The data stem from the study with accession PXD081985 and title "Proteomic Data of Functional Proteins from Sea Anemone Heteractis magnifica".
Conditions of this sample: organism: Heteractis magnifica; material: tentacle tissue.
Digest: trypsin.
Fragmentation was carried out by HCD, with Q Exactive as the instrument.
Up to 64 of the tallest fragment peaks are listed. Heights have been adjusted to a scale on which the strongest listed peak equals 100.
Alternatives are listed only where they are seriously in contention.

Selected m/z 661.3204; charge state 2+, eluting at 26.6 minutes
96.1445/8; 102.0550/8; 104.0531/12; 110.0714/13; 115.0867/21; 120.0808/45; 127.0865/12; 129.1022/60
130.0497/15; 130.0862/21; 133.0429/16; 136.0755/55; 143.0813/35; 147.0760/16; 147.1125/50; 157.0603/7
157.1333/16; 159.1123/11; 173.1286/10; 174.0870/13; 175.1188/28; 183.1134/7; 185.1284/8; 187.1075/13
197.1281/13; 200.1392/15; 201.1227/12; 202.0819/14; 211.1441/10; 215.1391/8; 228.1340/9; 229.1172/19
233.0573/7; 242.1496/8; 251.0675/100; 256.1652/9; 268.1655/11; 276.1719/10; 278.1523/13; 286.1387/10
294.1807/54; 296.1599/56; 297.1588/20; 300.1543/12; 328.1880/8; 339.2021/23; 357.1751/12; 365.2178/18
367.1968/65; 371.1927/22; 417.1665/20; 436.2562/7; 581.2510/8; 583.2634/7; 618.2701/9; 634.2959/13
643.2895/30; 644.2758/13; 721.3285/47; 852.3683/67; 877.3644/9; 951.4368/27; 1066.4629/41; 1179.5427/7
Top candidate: AALDVMSC[Carbamidomethyl]EVAR - probable, 90%
Mods: carbamidomethylation on C8
Calculated monoisotopic mass: 1320.6166 Da
Precursor mass error: +7.3 ppm
Cleavages seen: 7 of 11
Stretches of unproven order: C8-A11
Fragment ions: y1 (175.1188), y5 (634.2959), y6 (721.3285), y7 (852.3683), y8 (951.4368), y9 (1066.4629), y10 (1179.5427), b2 (143.0813), b3 (256.1652), b4 (371.1927), a2 (115.0867), internal ALD (300.1543), internal LDV (328.1880), immonium E (102.0550), immonium M (104.0531), immonium C(cam) (133.0429)